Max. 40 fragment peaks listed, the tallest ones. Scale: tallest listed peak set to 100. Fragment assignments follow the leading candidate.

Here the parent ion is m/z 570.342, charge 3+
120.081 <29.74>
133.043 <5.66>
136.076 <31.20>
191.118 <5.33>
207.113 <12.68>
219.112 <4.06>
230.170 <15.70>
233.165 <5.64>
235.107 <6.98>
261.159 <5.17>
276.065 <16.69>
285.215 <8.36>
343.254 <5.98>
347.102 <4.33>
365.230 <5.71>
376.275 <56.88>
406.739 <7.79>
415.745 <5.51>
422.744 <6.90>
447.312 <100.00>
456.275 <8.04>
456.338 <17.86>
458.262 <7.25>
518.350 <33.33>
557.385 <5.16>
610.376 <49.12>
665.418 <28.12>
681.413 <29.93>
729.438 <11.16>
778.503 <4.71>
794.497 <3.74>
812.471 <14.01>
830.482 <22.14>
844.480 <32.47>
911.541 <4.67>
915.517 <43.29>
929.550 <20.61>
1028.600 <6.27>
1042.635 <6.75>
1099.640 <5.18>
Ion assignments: 376.275 is y1 +K(tmt), 447.312 is y2 +A, 610.376 is y3 +Y, 681.413 is y4 +A, 794.497 is y5 +L, 343.254 is b1 +(tmt)-L, 456.338 is b2 +L, 844.480 is b5 +LC(cam)D, 915.517 is b6 +A, 1028.600 is b7 +L, 1099.640 is b8 +A, 207.113 is AY-CO internal, 235.107 is AY internal, 276.065 is C(cam)D internal, 347.102 is C(cam)DA internal, 133.043 is Imm-C(cam), 136.076 is Imm-Y, 230.170 is cleaved tag
Top candidate: (tmt)-LLLC(cam)DALAYAK(tmt)
Confidence: firm, 99%
Elemental formula: C73[13C]8H135N15[15N]2O20S | Calculated mass: 1707.9999 Da | Intensity explained: 64% | Backbone bonds with an ion: 8 of 10 | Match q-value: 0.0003 | From protein: Probable cytosol aminopeptidase (pepA, A0ABX6NJZ2)

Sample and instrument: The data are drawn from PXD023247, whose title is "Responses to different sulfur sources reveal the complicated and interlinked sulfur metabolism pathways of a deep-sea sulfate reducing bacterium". Taxonomy: Oceanidesulfovibrio marinus. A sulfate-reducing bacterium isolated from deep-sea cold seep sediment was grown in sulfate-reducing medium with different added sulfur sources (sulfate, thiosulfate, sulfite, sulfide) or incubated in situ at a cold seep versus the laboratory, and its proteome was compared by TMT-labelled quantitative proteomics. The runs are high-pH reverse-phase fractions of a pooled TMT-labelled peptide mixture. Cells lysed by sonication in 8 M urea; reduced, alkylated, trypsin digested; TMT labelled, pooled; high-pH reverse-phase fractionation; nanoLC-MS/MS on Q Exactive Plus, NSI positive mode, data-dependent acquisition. Conditions of this sample: run type: fraction series; strain: CS1; material: cells. Protease used: trypsin. Precursors were fragmented using HCD; instrument: Q Exactive Plus.